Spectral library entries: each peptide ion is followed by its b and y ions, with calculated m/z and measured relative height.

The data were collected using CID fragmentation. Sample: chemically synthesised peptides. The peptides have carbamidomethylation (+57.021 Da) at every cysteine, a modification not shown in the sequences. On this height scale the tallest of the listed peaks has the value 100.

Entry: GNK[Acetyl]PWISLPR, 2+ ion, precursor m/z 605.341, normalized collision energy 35
272.172 → 18 y2
342.177 → 54 b3
385.256 → 13 y3
386.229 → 1 y6++
434.756 → 2 y7++
472.288 → 34 y4
519.808 → 32 y8++
576.830 → 5 y9++
585.372 → 6 y5
625.309 → 2 b5
738.393 → 22 b6
771.451 → 3 y6
825.425 → 7 b7
868.504 → 100 y7
938.509 → 19 b8
1038.609 → 2 y8

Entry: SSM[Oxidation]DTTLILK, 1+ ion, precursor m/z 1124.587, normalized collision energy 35
373.281 → 15 y3
437.134 → 11 b4
486.365 → 23 y4
538.181 → 12 b5
587.413 → 21 y5
639.229 → 9 b6
688.460 → 100 y6
752.313 → 38 b7
803.487 → 24 y7
865.397 → 77 b8
950.523 → 9 y8
978.481 → 36 b9
1037.555 → 3 y9

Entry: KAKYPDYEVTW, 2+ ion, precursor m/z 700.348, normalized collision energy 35
205.097 → 11 y1
294.679 → 7 b5++
306.145 → 73 y2
328.234 → 9 b3
352.192 → 2 b6++
405.213 → 7 y3
433.724 → 7 b7++
491.298 → 43 b4
498.245 → 7 b8++
534.256 → 7 y4
547.779 → 23 b9++
588.350 → 9 b5
598.303 → 70 b10++
812.346 → 2 y6
866.441 → 14 b7
909.399 → 32 y7
995.483 → 25 b8
1072.462 → 16 y8
1094.552 → 100 b9
1195.599 → 34 b10
1200.557 → 7 y9
1271.594 → 11 y10

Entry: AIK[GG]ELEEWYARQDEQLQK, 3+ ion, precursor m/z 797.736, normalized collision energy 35
427.266 → 36 b3
516.314 → 8 y4
522.775 → 12 y8++
556.309 → 8 b4
558.294 → 12 y9++
639.826 → 24 y10++
645.357 → 20 y5
669.393 → 16 b5
732.865 → 32 y11++
752.383 → 8 b11++
760.384 → 24 y6
861.908 → 56 y13++
873.926 → 16 b13++
888.442 → 8 y7
918.450 → 72 y14++
927.478 → 8 b7
938.447 → 4 b14++
982.971 → 100 y15++
1002.477 → 12 b15++
1059.019 → 12 b16++
1104.040 → 84 y16++
1113.557 → 8 b8
1115.580 → 4 y9
1123.048 → 12 b17++

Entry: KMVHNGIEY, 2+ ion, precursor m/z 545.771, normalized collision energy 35
182.081 → 5 y1
311.124 → 3 y2
334.171 → 1 b6++
359.211 → 5 b3
390.713 → 8 b7++
416.203 → 2 y7++
424.208 → 1 y3
455.234 → 100 b8++
496.270 → 11 b4
595.272 → 3 y5
610.313 → 3 b5
667.334 → 3 b6
732.331 → 9 y6
780.419 → 29 b7
831.400 → 4 y7
909.461 → 12 b8
962.440 → 8 y8